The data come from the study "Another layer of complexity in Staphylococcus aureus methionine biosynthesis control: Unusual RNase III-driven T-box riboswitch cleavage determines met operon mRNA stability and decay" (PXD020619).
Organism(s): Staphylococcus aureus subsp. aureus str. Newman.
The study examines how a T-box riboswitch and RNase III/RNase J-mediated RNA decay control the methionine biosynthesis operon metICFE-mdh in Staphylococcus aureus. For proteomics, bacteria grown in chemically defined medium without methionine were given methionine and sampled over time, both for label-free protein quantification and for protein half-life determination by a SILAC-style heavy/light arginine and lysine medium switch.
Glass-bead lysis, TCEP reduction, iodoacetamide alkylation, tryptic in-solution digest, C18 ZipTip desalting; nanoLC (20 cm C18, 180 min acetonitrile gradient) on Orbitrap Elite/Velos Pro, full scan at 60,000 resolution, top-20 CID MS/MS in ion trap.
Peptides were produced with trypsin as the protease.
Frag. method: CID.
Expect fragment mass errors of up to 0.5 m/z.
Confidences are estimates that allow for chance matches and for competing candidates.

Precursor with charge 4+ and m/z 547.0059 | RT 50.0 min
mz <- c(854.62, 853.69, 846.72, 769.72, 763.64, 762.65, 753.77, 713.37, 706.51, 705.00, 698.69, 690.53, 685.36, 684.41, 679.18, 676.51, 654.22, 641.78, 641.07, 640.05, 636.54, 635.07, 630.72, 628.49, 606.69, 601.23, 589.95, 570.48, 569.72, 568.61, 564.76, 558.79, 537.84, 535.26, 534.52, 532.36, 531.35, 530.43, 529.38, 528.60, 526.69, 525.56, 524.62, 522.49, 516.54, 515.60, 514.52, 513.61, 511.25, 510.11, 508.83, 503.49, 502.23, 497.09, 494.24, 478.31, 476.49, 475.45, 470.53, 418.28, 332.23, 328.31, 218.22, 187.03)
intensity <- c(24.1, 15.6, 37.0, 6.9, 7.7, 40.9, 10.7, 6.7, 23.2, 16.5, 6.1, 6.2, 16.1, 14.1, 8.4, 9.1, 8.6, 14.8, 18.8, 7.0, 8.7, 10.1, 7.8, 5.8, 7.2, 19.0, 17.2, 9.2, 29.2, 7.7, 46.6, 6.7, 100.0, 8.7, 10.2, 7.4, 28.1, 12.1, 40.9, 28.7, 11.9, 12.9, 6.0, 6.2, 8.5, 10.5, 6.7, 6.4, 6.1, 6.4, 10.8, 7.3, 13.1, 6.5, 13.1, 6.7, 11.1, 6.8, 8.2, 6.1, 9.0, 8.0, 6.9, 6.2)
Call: M[Oxidation]MSQPADTEEGRIEQYKR (about even); else MM[Oxidation]SQPADTEEGRIEQYKR (about even)
The site of the modification is ambiguous.
Observed mass: 2183.994 Da
Peak identities for the first candidate:
ion	m/z
y11^3+	470.53
b4	494.24
y12^3+	508.83
y8^2+	525.56
y14^3+	564.76
y9^2+	589.95
y16^3+	636.54
y10^2+	654.22
y11^2+	705.00
y12^2+	762.65
y14^2+	846.72